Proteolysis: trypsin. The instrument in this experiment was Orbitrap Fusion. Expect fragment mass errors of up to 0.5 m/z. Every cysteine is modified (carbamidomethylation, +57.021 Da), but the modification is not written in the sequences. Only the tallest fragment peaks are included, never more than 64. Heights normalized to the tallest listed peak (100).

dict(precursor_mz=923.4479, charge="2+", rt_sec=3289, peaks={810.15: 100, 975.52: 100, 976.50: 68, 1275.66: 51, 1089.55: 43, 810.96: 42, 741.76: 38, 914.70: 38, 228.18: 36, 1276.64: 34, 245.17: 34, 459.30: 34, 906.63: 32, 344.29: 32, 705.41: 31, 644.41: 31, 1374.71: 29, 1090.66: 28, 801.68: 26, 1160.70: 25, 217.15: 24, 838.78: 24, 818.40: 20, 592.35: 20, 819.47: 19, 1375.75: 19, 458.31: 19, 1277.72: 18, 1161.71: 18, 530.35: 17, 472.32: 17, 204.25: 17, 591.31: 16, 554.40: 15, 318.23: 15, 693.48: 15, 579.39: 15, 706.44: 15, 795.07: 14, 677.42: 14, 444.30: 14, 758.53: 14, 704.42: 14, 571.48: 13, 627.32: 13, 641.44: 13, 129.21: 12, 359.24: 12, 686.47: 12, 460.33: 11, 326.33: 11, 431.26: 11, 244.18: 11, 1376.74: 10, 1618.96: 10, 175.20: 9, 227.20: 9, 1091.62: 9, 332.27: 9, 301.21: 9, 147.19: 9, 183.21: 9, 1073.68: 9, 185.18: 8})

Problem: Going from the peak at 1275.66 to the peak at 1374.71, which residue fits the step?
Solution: Subtraction gives 99.05, which matches the residue mass of valine (V) (99.07).

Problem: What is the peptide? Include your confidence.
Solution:
* INPFVDANPNANNFNGK (0.99)

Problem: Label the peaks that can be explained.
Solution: 129.21: y1-18, 147.19: y1, 204.25: y2, 228.18: b2, 301.21: y3-17, 318.23: y3, 444.30: a4, 472.32: b4, 554.40: b5-17, 571.48: b5, 579.39: y5, 686.47: b6, 693.48: y6, 810.15: y15^2, 914.70: parent-18^2, 975.52: y9, 976.50: y9 M+1, 1089.55: y10, 1090.66: y10 M+1, 1160.70: y11, 1161.71: y11 M+1, 1275.66: y12, 1276.64: y12 M+1, 1374.71: y13, 1375.75: y13 M+1, 1618.96: y15

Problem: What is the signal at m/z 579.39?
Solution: The signal at m/z 579.39 is annotated y5: the last 5 residues (NFNGK), charge 1+.

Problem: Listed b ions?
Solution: b2, b4, b5 and b6.

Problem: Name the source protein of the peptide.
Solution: Cellulose synthase A catalytic subunit 1 [UDP-forming] (CESA1, O48946), residues 1061 to 1077 (not unique: other genes encoding it, 1).

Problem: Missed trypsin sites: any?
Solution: No.